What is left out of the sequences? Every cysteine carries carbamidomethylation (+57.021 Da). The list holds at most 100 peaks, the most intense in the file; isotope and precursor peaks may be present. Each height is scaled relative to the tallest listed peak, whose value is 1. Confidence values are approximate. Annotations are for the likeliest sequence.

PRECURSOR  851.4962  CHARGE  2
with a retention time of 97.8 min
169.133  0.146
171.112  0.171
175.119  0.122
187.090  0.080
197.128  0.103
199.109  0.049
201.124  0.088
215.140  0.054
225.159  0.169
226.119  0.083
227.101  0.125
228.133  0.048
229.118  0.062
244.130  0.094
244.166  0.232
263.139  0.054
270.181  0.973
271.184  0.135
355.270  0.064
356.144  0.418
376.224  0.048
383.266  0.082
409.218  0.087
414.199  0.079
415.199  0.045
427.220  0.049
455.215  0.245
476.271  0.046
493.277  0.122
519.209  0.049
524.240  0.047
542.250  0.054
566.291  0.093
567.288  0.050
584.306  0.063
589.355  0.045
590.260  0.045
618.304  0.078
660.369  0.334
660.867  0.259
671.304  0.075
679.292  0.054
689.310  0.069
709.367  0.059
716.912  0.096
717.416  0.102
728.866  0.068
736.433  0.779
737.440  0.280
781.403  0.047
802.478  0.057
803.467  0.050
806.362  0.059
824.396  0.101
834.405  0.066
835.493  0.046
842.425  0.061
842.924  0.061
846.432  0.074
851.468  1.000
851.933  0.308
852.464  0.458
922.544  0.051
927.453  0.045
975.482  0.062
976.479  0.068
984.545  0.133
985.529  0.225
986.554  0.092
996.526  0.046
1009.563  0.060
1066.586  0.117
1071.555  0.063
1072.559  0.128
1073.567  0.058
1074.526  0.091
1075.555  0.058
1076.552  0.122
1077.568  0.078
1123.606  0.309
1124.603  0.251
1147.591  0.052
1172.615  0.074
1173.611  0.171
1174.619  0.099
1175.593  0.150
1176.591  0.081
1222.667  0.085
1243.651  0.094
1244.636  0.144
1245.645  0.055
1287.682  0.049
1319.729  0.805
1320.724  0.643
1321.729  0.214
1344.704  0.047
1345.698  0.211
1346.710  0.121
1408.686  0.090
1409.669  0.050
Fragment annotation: 244.17 y2; 736.43 y7; 835.49 y8; 922.54 y9; 1009.56 y10; 1066.59 y11; 1123.61 y12; 1222.67 y13; 1319.73 y14; 660.37 y14^2; 716.91 y15^2; 171.11 b2; 270.18 b3; 383.27 b4; 355.27 a4; 493.28 int(PGPLQ); 271.18 b3 13C; 660.87 y14^2 13C; 717.42 y15^2 13C; 737.44 y7 13C; 1124.60 y12 13C; 1320.72 y14 13C; 1321.73 y14 13C2
Interpretation: GLVLPVGGSSVPGPLQPK (almost certain, 99%)
Mods: none; Calculated mass: 1700.9825 Da; Mass error: -2.7 ppm; Share of listed intensity explained: 43%; Order not shown by the fragments: G1-L2, P12-Q16, P17-K18

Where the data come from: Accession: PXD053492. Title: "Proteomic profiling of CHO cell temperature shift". Sample organism: Cricetulus griseus. Sample conditions: strain: CHO-K1 (monoclonal antibody producing); material: cells; medium: SFM-II; treatment: temperature shift to 31 °C. Proteins were digested with trypsin. The fragmentation method was HCD, and the measurements were made on Orbitrap Eclipse.